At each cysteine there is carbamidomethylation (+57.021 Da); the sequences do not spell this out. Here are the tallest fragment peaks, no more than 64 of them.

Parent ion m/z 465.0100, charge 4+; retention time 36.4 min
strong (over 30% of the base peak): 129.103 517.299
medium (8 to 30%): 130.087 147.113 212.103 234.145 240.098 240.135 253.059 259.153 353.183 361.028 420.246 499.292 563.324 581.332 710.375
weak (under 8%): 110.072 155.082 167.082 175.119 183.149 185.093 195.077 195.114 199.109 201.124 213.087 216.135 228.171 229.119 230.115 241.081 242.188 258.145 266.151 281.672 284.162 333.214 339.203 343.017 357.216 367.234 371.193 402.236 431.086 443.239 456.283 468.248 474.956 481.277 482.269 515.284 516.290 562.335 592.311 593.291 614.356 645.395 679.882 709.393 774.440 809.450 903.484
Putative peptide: QEIKVEVKEEKPSVSK
Estimated probability: 0.90
Mods: none; Calculated monoisotopic mass: 1856.0255 Da; Explained intensity: 77%; Cleavages seen: 11 of 15
Fragment annotation: 129.10 y1-H2O | 130.09 y1-NH3 | 147.11 y1 | 167.08 int(PS-H2O) | 185.09 int(PS) | 201.12 int(VE-CO) | 216.14 y2-H2O | 228.17 int(KV) | 229.12 int(VE) | 230.12 a2 | 234.15 y2 | 240.10 b2-H2O | 240.14 int(KE-H2O) | 241.08 b2-NH3 | 242.19 int(IK) | 258.15 int(KE) | 259.15 y5²⁺ | 266.15 int(PSV-H2O) | 284.16 int(PSV) | 333.21 y3 | 339.20 int(KVE-H2O) | 353.18 b3-H2O | 357.22 int(KVE) | 371.19 b3 | 402.24 y4-H2O | 420.25 y4 | 443.24 y8-H2O²⁺ | 456.28 int(KVEV) | 481.28 b4-H2O | 499.29 b4 | 515.28 int(KEEK) | 516.29 y9²⁺ | 517.30 y5 | 581.33 b5-NH3 | 645.40 y6 | 679.88 y12²⁺ | 709.39 b6-H2O | 710.38 b6-NH3 | 774.44 y7 | 809.45 b7-NH3 | 903.48 y8

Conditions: Biological source: Homo sapiens. Digest: trypsin. MS/MS fragmentation: HCD.